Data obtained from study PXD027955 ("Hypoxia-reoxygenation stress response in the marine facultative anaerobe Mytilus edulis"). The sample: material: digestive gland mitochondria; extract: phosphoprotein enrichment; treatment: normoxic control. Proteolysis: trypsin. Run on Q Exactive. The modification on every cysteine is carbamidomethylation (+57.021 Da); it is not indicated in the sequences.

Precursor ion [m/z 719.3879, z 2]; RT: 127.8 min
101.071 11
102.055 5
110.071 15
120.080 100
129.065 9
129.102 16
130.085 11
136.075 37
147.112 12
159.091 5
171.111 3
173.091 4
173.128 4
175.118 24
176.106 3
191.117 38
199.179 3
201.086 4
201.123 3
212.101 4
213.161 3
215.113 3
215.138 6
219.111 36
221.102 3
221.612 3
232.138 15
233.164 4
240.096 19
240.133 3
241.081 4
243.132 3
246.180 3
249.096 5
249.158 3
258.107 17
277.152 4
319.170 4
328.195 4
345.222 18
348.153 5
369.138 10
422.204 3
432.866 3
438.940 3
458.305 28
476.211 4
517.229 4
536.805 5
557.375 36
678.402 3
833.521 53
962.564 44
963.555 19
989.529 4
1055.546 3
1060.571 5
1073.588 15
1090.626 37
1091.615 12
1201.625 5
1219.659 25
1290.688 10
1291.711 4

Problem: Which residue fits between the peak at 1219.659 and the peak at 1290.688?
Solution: The difference is 71.029, which corresponds to alanine (A), residue mass 71.037.

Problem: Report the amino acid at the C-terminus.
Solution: Arginine, written R.

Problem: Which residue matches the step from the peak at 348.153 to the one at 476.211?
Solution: For a gap of 128.058, the match is glutamine (Q), with residue mass 128.059.

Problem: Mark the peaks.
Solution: 175.118 y1 | 232.138 y2 | 345.222 y3 | 458.305 y4 | 557.375 y5 | 833.521 y7 | 962.564 y8 | 1090.626 y9 | 1219.659 y10 | 1290.688 y11 | 219.111 b2 | 348.153 b3 | 476.211 b4 | 215.113 y2-NH3 | 328.195 y3-NH3 | 1073.588 y9-NH3 | 536.805 y9-H2O^2+ | 191.117 a2 | 171.111 internal LG | 173.091 internal AE-CO | 201.086 internal AE | 213.161 internal VL | 215.138 internal EL-CO | 240.096 internal EQ-H2O | 243.132 internal EL | 249.158 internal LY-CO | 258.107 internal EQ | 277.152 internal LY | 101.071 immonium Q | 102.055 immonium E | 120.080 immonium F | 136.075 immonium Y

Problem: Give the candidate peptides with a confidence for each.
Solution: FAEQELYVLLGR 0.99

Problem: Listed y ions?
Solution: y1, y2, y3, y4, y5, y7, y8, y9, y10 and y11.